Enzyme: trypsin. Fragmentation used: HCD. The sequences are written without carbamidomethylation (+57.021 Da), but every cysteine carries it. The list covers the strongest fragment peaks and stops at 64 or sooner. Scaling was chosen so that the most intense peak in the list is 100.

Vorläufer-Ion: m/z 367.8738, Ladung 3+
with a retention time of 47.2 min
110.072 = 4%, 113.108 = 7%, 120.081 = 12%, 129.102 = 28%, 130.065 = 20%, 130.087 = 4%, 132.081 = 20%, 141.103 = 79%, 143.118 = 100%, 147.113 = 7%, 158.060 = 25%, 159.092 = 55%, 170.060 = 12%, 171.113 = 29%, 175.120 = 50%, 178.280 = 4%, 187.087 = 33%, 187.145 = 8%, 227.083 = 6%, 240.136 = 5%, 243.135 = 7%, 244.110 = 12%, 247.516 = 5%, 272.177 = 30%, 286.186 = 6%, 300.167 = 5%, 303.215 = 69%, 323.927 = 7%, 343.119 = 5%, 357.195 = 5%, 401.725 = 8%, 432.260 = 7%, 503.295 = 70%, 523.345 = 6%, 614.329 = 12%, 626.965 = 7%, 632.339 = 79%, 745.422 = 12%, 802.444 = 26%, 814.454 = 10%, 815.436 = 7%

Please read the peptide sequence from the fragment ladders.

The precursor at m/z 367.8738 with charge 3+ has a neutral mass of 1100.600 Da.

y series | from C-terminus | start H2O + H+ (19.018):
y1 175.120: +156.102 = R
y2 303.215: +128.095 = K
y3 432.260: +129.045 = a gap consistent with E
y4 503.295: +71.035 = A
y5 632.339: +129.044 = E
y6 745.422: +113.083 = L/I
y7 802.444: +57.022 = G
Remaining mass between the last y ion and MH+: 299.16 = a gap that may be L/I + W (this step gives no order)

Partial sequence: {299.16}GLEA{129.045}KR. Any L could be I.

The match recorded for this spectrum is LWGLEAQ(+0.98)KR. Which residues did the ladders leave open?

The gap of 299.16 is LW, calculated 299.163.
The gap of 129.045 is Q(+0.98), calculated 129.043.
The whole peptide comes to 1100.598 Da, against 1100.600 measured.

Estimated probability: 0.99
Peaks accounted for: 143.118 GL-CO internal; 159.092 W immonium; 171.113 GL internal; 175.120 y1; 243.135 LE internal; 244.110 WG internal; 272.177 a2; 286.186 y2-NH3; 303.215 y2; 357.195 b3; 401.725 y7(2+); 432.260 y3; 503.295 y4; 614.329 y5-H2O; 632.339 y5; 745.422 y6; 802.444 y7